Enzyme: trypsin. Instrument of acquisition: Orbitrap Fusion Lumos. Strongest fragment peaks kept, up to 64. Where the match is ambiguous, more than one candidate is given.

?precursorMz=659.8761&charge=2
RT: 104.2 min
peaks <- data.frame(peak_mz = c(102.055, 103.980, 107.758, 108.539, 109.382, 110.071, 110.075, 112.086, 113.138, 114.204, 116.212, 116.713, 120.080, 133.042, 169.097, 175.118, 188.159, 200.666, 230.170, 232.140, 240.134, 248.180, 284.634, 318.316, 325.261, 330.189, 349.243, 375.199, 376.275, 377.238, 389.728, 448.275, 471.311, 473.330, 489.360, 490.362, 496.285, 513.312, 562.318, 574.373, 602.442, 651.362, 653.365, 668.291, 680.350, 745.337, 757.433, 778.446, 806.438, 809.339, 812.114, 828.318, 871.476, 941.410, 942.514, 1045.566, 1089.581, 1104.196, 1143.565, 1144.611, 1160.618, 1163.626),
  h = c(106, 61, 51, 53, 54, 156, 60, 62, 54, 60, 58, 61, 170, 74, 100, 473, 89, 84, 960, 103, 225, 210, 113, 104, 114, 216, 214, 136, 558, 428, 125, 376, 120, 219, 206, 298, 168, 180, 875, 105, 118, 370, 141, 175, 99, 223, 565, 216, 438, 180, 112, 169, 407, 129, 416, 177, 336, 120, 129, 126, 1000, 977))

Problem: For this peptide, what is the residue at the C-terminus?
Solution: R (arginine).

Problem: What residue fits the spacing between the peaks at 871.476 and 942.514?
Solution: Between the peaks lies a gap of 71.038, matching alanine (A), for which the residue mass is 71.037.

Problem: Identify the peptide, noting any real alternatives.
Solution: {"(+229.16)-FANPFPAAVR": "99%"}

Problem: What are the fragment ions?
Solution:
  112.086 imm. R-NH3
  120.080 imm. F
  175.118 y1
  230.170 tag ion
  240.134 int(PAA)
  349.243 a1
  377.238 b1
  448.275 b2
  496.285 y5-NH3
  513.312 y5
  562.318 b3
  651.362 prec-NH3 2+
  757.433 y7
  778.446 a5
  806.438 b5
  871.476 y8
  942.514 y9
  1045.566 b8

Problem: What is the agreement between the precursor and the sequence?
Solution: Taking 659.8771 as the calculated m/z, the error equals -1.5 ppm.

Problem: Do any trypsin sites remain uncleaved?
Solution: None.